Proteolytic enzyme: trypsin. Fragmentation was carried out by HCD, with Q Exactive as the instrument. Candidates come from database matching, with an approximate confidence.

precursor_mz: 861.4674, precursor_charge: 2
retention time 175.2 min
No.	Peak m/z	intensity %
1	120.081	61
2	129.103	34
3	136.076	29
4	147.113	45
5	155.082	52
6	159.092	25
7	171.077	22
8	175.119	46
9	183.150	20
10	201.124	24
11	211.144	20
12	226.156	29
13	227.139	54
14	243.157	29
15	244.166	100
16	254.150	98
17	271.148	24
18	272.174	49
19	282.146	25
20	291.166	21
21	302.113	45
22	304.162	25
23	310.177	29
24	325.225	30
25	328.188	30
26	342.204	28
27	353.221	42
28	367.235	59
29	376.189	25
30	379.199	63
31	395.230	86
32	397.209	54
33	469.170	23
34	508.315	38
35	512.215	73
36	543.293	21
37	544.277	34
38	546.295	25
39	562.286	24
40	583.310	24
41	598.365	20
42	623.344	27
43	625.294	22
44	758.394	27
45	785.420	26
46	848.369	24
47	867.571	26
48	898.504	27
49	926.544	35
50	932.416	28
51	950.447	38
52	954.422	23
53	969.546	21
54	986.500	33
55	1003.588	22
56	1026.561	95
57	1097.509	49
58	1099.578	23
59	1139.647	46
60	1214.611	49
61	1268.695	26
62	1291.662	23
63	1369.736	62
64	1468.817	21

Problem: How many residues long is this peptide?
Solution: It contains 16 residues.

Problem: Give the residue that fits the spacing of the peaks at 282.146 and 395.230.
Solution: The difference is 113.084, which corresponds to leucine or isoleucine (L/I), residue mass 113.084.

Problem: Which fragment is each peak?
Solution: 147.11: y1; 244.17: y2; 758.39: y7; 986.50: y9; 1099.58: y10; 1214.61: y11; 282.15: b3; 395.23: b4; 508.32: b5; 623.34: b6; 129.10: y1-H2O; 226.16: y2-H2O; 227.14: y2-NH3; 254.15: a3; 367.24: a4; 342.20: LLD internal

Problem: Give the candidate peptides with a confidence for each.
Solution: [Gln->pyro-Glu]-QVALLDIDIC[Carbamidomethyl]GPSIPK - 90%
Further peaks fit a co-eluting peptide: PGVVTELGALLEAAEPR, 2+, precursor 861.48. Ions: 155.08: b2; 175.12: y1; 272.17: y2; 353.22: b4; 543.29: y5; 583.31: b6; 785.42: y7; 898.50: y8; 969.55: y9; 1026.56: y10; 1139.65: y11; 1268.70: y12; 1369.74: y13